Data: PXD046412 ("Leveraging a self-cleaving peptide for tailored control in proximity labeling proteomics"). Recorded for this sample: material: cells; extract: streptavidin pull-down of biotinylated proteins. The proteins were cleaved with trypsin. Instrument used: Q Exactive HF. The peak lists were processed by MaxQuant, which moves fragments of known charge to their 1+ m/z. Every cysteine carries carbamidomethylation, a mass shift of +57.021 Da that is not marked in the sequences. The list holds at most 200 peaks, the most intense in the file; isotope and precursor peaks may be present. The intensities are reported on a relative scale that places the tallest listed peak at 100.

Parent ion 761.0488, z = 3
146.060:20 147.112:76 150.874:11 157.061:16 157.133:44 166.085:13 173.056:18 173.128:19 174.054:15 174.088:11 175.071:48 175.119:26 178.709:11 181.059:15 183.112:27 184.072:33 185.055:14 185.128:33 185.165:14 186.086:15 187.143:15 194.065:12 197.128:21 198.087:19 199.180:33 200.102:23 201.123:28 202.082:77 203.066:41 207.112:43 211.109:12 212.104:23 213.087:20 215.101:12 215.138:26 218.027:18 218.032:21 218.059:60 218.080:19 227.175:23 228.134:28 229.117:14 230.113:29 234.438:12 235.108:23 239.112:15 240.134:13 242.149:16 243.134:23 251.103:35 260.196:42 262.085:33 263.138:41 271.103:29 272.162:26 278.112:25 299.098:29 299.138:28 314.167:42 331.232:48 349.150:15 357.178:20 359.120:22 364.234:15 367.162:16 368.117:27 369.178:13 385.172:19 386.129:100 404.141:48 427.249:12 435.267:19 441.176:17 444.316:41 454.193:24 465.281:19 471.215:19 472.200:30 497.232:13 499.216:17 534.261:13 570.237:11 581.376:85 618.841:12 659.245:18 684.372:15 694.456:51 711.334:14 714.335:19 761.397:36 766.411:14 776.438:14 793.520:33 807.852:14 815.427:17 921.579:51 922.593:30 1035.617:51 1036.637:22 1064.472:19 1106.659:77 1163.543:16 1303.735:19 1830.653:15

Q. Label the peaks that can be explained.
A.
ion	m/z
b4-18	386.129
y5	581.376
y11	1106.659
y1	147.112
y9	921.579
y6	694.456
y10	1035.617
a2	175.071
y3	331.232
b4	404.141
y2	260.196
y4	444.316
b2	203.066
y7	793.520
b3-18	299.098
internal GAV	228.134
internal IHLA	435.267
y13-64	1303.735
b5-18	499.216
internal YYN	441.176
internal IHL	364.234
y13^2	684.372
b2-18	185.055
y12-17^2	618.841

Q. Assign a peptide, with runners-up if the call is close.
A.
#1 DSNSLAYYNM(+15.99)ANGAVIHLALK, 0.99

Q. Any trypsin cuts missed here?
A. None were missed.

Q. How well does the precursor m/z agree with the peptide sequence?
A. The mass error is +1.6 ppm, as the calculated m/z is 761.0476.

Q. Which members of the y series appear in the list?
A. y1, y2, y3, y4, y5, y6, y7, y9, y10, y11 and y13.

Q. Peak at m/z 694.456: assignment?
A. Identity of m/z 694.456: y6 - the last 6 residues (IHLALK), charge 1+.